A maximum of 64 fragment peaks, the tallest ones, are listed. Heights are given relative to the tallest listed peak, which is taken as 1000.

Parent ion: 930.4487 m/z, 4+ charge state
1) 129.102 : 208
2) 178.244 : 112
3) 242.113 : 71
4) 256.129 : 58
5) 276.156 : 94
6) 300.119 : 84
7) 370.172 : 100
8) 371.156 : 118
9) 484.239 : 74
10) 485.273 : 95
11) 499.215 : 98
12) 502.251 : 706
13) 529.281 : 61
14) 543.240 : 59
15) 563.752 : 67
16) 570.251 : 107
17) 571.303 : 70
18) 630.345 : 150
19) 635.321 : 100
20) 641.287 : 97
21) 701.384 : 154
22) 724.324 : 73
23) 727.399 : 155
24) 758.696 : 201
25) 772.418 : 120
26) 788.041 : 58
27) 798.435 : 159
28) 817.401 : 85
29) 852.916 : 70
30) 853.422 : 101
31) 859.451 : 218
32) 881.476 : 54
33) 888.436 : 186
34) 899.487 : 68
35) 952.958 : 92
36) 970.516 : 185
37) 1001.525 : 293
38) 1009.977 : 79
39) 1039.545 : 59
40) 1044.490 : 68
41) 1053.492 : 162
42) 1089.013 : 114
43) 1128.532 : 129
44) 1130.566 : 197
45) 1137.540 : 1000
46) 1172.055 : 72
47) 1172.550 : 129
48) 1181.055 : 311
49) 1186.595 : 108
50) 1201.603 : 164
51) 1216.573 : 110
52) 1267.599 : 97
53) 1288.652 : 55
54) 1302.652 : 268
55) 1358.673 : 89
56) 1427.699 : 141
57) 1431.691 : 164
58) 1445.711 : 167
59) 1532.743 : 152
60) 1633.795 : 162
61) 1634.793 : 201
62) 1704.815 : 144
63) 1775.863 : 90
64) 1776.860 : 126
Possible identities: {"LEKAEGVATASETASPASNEAATTETAEAASAAKPEEK": "confident, 99%"}
Modifications: none
Matched intensity: 89%
Cleavages seen: 29 of 37
Residues the ladder does not order: L1-E5, G6-V7, P35-E36, E37-K38
Assigned peaks: y2 at 276.156, y4 at 502.251, y5 at 630.345, y6 at 701.384, y7 at 772.418, y8 at 859.451, y10 at 1001.525, y11 at 1130.566, y12 at 1201.603, y13 at 1302.652, y14 at 1431.691, y15 at 1532.743, y16 at 1633.795, y16^2 at 817.401, y17 at 1704.815, y17^2 at 852.916, y18 at 1775.863, y18^2 at 888.436, y19^2 at 952.958, y20^2 at 1009.977, y21^2 at 1053.492, y22^2 at 1089.013, y23^2 at 1137.540, y23^3 at 758.696, y24^2 at 1181.055, y25^2 at 1216.573, b5 at 571.303, b7 at 727.399, b8 at 798.435, b9 at 899.487, b10 at 970.516, b11^2 at 529.281, b12 at 1186.595, b14 at 1358.673, b15 at 1445.711, y1-H2O at 129.102, y4-H2O at 484.239, y21-H2O^2 at 1044.490, y23-H2O^2 at 1128.532, y24-H2O^2 at 1172.055, y24-NH3^2 at 1172.550, b9-H2O at 881.476, b11-H2O at 1039.545, b13-H2O^2 at 635.321, b15-H2O at 1427.699, internal-ASP at 256.129, internal-PASN at 370.172, internal-PASNE at 499.215, internal-PASNEA at 570.251, y17^2 isotope at 853.422, y16 isotope at 1634.793, y18 isotope at 1776.860

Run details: Source species: Streptococcus pneumoniae. Surface proteomics of 11 genetically diverse clinical Streptococcus pneumoniae strains, selected by pan-genome analysis, to find species-specific protein and peptide biomarkers for diagnostics and treatment targets. Each strain was surface-shaved with trypsin in three biological replicates and analysed by label-free LC-MS/MS. Conditions of this sample: strain: CCUG 17113; material: intact cells (surface-shaved peptides); medium: Columbia agar with 5% horse blood; time: 18 h (stationary phase); extract: trypsin surface shaving; method: Orbitrap Fusion Lumos, DDA. Enzyme used for proteolysis: trypsin.